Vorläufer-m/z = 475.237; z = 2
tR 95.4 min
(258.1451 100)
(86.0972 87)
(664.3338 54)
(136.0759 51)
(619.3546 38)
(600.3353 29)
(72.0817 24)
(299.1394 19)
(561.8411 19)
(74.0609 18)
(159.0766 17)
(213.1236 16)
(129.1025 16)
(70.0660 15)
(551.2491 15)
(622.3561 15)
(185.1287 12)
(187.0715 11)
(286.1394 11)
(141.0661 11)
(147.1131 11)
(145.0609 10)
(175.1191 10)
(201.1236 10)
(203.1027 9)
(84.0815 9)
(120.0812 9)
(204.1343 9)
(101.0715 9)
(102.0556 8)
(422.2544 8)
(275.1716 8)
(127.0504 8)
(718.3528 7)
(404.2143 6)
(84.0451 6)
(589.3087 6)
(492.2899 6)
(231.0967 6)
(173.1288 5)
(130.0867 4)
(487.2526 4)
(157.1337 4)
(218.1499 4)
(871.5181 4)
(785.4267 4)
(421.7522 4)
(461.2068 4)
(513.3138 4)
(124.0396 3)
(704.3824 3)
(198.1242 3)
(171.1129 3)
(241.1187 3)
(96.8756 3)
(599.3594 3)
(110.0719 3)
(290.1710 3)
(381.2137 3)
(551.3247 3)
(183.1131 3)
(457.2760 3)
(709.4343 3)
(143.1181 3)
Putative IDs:
1) [Carbamidomethyl]-DILM[Oxidation]EAGK, 50%
2) D[Carbamidomethyl]ILM[Oxidation]EAGK, 20%
Neutral mass: 948.459 Da
Peak labels (first sequence):
(258.1451 100) <a2>
(86.0972 87) <immonium L/I>
(664.3338 54) <y6>
(136.0759 51) <unknown>
(619.3546 38) <unknown>
(600.3353 29) <y6-CH4SO>
(72.0817 24) <unknown>
(299.1394 19) <unknown>
(561.8411 19) <unknown>
(74.0609 18) <unknown>
(159.0766 17) <unknown>
(213.1236 16) <unknown>
(129.1025 16) <y1-H2O>
(70.0660 15) <unknown>
(551.2491 15) <y5>
(622.3561 15) <unknown>
(185.1287 12) <unknown>
(187.0715 11) <unknown>
(286.1394 11) <b2>
(141.0661 11) <unknown>
(147.1131 11) <y1>
(145.0609 10) <a1>
(175.1191 10) <unknown>
(201.1236 10) <unknown>
(203.1027 9) <unknown>
(84.0815 9) <immonium K-NH3>
(120.0812 9) <unknown>
(204.1343 9) <y2>
(101.0715 9) <unknown>
(102.0556 8) <immonium E>
(422.2544 8) <unknown>
(275.1716 8) <y3>
(127.0504 8) <unknown>
(718.3528 7) <unknown>
(404.2143 6) <y4>
(84.0451 6) <immonium E-H2O>
(589.3087 6) <unknown>
(492.2899 6) <unknown>
(231.0967 6) <unknown>
(173.1288 5) <unknown>
(130.0867 4) <y1-NH3>
(487.2526 4) <y5-CH4SO>
(157.1337 4) <unknown>
(218.1499 4) <unknown>
(871.5181 4) <unknown>
(785.4267 4) <unknown>
(421.7522 4) <unknown>
(461.2068 4) <internal LM[Oxidation]EA>
(513.3138 4) <unknown>
(124.0396 3) <unknown>
(704.3824 3) <unknown>
(198.1242 3) <unknown>
(171.1129 3) <unknown>
(241.1187 3) <unknown>
(96.8756 3) <unknown>
(599.3594 3) <unknown>
(110.0719 3) <unknown>
(290.1710 3) <unknown>
(381.2137 3) <b3-H2O>
(551.3247 3) <unknown>
(183.1131 3) <unknown>
(457.2760 3) <unknown>
(709.4343 3) <unknown>
(143.1181 3) <unknown>

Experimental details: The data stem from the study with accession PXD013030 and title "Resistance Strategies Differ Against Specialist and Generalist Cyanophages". Recorded for this sample: organism: Synechococcus; treatment: cyanophage infection. The protease here was trypsin. MS2 spectra: HCD, acquired on Q Exactive.